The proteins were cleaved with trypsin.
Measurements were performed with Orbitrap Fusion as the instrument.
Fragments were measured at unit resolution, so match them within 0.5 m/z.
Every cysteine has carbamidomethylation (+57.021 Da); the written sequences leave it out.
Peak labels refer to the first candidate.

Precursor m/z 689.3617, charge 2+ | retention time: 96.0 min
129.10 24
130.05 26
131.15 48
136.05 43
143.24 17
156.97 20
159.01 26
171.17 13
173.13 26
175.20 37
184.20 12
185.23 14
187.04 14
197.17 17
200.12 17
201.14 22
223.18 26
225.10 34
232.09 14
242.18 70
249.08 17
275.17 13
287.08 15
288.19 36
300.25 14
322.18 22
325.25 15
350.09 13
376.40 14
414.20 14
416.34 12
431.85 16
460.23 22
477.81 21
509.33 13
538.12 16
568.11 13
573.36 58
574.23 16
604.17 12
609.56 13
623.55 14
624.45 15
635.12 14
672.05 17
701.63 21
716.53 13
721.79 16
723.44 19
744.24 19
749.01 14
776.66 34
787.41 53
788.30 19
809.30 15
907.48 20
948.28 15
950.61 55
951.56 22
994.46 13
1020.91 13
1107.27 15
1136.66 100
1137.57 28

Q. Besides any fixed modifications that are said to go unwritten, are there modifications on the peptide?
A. None.

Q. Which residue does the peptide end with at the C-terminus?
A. Arginine (R).

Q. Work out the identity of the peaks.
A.
175.20: y1
460.23: y4
573.36: y5
787.41: y7
950.61: y8
1136.66: y9
242.18: b2
225.10: b2-NH3
136.05: immonium Y
159.01: immonium W
788.30: y7 iso1
951.56: y8 iso1
1137.57: y9 iso1

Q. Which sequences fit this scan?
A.
1. LQWYVDLGIDR (prob. 99%)